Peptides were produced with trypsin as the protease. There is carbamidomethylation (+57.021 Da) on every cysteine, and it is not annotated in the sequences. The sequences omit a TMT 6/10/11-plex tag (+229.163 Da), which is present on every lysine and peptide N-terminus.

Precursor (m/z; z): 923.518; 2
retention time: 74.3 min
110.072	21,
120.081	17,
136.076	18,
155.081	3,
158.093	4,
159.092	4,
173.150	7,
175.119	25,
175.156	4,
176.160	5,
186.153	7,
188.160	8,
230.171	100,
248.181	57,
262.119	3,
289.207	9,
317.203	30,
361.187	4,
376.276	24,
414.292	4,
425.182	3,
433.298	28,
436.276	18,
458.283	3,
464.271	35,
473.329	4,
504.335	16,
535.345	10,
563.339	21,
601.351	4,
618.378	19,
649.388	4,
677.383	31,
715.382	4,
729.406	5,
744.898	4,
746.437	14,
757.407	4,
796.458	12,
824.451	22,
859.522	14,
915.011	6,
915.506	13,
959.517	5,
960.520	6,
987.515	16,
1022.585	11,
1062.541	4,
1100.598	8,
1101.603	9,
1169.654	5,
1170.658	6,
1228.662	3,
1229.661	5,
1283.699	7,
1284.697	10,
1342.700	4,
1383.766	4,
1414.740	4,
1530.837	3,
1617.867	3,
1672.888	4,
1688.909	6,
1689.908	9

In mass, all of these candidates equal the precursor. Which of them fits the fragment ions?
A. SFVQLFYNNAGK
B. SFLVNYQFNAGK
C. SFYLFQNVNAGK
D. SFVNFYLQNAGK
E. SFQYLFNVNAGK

The answer is D.

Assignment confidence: very strong
Fragment annotation:
- 120.081: imm(F)
- 136.076: imm(Y)
- 230.171: tag ion
- 262.119: internal-NF
- 289.207: a(1)
- 317.203: b(1)
- 361.187: internal-FVN
- 376.276: y(1)
- 425.182: internal-NFY
- 433.298: y(2)
- 436.276: a(2)
- 464.271: b(2)
- 504.335: y(3)
- 535.345: a(3)
- 563.339: b(3)
- 601.351: y(4)-NH3
- 618.378: y(4)
- 649.388: a(4)
- 677.383: b(4)
- 729.406: y(5)-NH3
- 746.437: y(5)
- 796.458: a(5)
- 824.451: b(5)
- 859.522: y(6)
- 915.011: prec-NH3^2
- 959.517: a(6)
- 960.520: a(6)+i
- 987.515: b(6)
- 1022.585: y(7)
- 1100.598: b(7)
- 1101.603: b(7)+i
- 1169.654: y(8)
- 1170.658: y(8)+i
- 1228.662: b(8)
- 1229.661: b(8)+i
- 1283.699: y(9)
- 1284.697: y(9)+i
- 1342.700: b(9)